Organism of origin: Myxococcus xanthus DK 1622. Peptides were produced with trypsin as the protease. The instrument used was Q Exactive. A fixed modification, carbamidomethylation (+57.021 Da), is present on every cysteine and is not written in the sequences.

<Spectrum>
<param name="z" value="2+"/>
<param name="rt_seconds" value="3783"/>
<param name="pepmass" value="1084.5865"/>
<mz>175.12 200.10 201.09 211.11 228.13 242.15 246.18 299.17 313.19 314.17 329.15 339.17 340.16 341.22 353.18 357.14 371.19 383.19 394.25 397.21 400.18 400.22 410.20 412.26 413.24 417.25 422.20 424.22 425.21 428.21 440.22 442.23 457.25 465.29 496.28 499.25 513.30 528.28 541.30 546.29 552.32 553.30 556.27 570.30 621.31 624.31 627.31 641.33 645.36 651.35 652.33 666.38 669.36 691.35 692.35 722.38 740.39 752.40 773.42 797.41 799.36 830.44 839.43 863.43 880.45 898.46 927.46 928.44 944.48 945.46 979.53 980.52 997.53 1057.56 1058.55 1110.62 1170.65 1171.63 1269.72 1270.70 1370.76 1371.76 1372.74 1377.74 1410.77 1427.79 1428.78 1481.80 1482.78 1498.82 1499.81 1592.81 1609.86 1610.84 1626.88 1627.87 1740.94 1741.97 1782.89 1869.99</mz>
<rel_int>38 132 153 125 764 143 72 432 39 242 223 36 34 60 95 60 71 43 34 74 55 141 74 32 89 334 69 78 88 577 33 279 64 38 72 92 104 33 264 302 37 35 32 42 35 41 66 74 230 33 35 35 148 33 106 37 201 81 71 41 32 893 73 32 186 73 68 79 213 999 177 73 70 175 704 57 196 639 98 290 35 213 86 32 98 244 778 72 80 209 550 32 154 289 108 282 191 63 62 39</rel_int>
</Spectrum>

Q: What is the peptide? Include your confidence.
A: VQAEIQAGTVIIN(deam)GQVEGNVK
Conf.: 99%

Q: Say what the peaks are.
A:
mz,ion
945.46,y9
830.44,y8
1428.78,y14
228.13,b2
1058.55,y10
1171.63,y11
428.21,b4
1499.81,y15
299.17,b3
417.25,y4
546.29,y5
1270.70,y12
1610.84,y16-NH3
1627.87,y16
442.23,int. QAEI
541.30,b5
314.17,int. AEI
645.36,y6
329.15,int. QAE
1371.76,y13
740.39,b7
1740.94,y17
880.45,b9-H2O
979.53,b10-H2O
1609.86,y16-H2O
201.09,int. AE
669.36,b6
242.15,int. IQ
400.22,y4-NH3
200.10,int. QA
211.11,b2-NH3
513.30,a5
1410.77,y14-H2O
353.18,int. EIQ-H2O
1482.78,y15-NH3
928.44,y9-NH3
410.20,b4-H2O
898.46,b9
980.52,b10-NH3
246.18,y2
1481.80,y15-H2O
773.42,y7
371.19,int. EIQ
997.53,b10
927.46,y9-H2O
1110.62,b11
797.41,b8
1869.99,y18
313.19,int. IQA
722.38,b7-H2O
652.33,b6-NH3
528.28,y5-H2O
651.35,b6-H2O
1377.74,b14-H2O

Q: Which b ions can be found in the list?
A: b2, b3, b4, b5, b6, b7, b8, b9, b10 and b11.

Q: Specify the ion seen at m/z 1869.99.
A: mz=1869.99; ion=y18; description=the last 18 residues (EIQAGTVIINGQVEGNVK), charge 1+